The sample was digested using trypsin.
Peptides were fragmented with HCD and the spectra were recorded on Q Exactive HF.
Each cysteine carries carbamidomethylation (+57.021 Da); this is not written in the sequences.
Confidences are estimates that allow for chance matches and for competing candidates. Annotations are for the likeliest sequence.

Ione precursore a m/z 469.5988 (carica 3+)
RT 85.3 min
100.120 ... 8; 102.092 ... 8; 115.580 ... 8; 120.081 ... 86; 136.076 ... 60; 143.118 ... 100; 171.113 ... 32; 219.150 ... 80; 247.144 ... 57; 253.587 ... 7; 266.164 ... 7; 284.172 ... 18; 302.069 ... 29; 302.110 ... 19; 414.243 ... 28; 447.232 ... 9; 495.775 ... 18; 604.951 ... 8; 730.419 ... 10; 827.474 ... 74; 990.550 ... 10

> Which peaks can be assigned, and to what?
- y2+ +HK, 284.172
- y3+ +Y, 447.232
- y6+ +GLI, 730.419
- y7+ +P, 827.474
- y7++, 414.243
- y8+ +Y, 990.550
- y8++, 495.775
- b2+ +AV, 171.113
- y2-H2O+, 266.164
- a2+, 143.118
- int(VF-CO), 219.150
- int(VF), 247.144
- immonium F, 120.081
- immonium Y, 136.076

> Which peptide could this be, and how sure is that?
AVFVYPGLIYHK, confident, 99%

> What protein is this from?
NADH dehydrogenase (BSQ49_00900, A0A3S6QM65, Liquorilactobacillus hordei), residues 143 to 154.